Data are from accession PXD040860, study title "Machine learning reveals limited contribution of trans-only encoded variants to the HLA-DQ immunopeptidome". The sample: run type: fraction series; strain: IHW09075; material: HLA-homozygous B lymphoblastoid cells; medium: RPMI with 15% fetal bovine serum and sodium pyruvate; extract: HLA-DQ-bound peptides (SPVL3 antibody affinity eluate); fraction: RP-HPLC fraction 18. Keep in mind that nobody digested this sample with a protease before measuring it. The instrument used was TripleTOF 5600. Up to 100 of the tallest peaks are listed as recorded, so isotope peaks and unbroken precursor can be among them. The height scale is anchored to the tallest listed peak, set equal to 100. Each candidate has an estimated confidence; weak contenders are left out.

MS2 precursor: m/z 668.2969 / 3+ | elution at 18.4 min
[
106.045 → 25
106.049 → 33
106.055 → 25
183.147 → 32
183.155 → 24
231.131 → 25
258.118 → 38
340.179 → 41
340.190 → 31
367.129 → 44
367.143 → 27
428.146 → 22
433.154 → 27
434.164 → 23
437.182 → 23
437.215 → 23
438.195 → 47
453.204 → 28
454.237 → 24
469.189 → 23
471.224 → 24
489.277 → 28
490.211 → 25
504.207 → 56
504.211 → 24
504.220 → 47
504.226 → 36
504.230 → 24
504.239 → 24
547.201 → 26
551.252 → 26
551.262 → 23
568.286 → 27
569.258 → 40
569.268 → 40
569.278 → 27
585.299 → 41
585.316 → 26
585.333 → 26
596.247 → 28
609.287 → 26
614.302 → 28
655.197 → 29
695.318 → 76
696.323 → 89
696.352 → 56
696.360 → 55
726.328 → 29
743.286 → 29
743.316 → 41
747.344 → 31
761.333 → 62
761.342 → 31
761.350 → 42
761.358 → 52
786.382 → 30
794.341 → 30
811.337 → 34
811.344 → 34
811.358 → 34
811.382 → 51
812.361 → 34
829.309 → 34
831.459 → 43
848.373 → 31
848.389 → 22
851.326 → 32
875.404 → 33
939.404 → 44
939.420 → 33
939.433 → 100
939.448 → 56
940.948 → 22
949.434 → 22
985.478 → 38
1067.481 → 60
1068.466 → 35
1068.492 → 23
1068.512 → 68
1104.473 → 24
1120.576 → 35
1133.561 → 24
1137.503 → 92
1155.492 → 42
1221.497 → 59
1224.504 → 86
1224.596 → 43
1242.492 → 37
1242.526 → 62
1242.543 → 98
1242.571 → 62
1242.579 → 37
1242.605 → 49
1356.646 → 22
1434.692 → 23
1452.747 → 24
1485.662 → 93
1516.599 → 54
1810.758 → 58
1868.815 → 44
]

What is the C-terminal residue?
S, that is, serine.

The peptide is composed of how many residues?
It contains 18 residues.

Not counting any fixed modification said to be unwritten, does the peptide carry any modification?
No modifications to list.

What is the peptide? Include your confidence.
#1 FPEPPQDQESSPIENDSS | high, 99%

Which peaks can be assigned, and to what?
1137.503 b10-H2O, 696.323 b6, 1224.504 b11-H2O, 761.333 y7, 1242.526 b11, 1810.758 b16, 438.195 int(PPQD), 1155.492 b10, 743.316 y7-H2O, 569.258 int(PIEND), 1068.466 b9, 811.358 b7, 812.361 b7 iso1, 939.420 b8, 106.049 y1, 848.373 y8, 340.190 int(PIE), 794.341 b7-NH3, 453.204 b4-H2O, 568.286 b5, 471.224 b4

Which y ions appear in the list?
y1, y7 and y8.

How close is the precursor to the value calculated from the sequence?
+12.4 ppm, based on a calculated m/z of 668.2886.

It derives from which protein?
B-lymphocyte antigen CD20 (MS4A1, P11836), residues 279 to 296.

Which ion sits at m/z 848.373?
m/z 848.373 is due to y8, that is, the last 8 residues (SPIENDSS), charge 1+.